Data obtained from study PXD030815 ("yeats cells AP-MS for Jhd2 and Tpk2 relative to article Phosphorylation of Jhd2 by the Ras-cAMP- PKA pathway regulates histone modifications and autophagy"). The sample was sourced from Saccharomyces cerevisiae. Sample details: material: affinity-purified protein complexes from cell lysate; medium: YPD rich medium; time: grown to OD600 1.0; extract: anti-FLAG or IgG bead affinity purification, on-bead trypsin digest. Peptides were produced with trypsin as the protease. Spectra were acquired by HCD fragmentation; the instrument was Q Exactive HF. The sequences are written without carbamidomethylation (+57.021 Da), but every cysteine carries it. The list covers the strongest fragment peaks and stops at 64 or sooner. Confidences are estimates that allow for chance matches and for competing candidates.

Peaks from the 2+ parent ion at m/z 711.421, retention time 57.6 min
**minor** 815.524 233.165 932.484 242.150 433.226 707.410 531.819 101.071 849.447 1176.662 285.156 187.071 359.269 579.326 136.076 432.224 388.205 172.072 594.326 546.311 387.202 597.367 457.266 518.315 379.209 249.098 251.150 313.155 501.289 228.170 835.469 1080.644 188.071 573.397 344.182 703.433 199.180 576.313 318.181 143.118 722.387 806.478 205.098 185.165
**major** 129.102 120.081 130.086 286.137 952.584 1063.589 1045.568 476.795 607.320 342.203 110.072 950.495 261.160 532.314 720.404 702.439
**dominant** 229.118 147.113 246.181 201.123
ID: DLLQHIETLIVK
Reliability: 99%
PTMs: none
Formula: C65H112N16O19
Theoretical neutral mass: 1420.8290 Da
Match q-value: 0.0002
Protein: Asparagine--tRNA ligase, cytoplasmic (DED81, P38707)
Position in protein: 354-365
Measured neutral mass: 1420.827 Da
Annotation: 147.113 = y_1; 246.181 = y_2; 359.269 = y_3; 573.397 = y_5; 702.439 = y_6; 815.524 = y_7; 952.584 = y_8; 476.795 = y_8²⁺; 1080.644 = y_9; 597.367 = y_10²⁺; 229.118 = b_2; 342.203 = b_3; 607.320 = b_5; 720.404 = b_6; 849.447 = b_7; 950.495 = b_8; 1063.589 = b_9; 1176.662 = b_10; 129.102 = y_1-H2O; 130.086 = y_1-NH3; 228.170 = y_2-H2O; 531.819 = y_9-H2O²⁺; 532.314 = y_9-NH3²⁺; 932.484 = b_8-H2O; 1045.568 = b_9-H2O; 201.123 = a_2; 579.326 = a_5; 242.150 = LQ internal; 251.150 = HI internal; 344.182 = IET internal; 379.209 = LQH internal; 457.266 = IETL internal; 101.071 = imm. Q; 110.072 = imm. H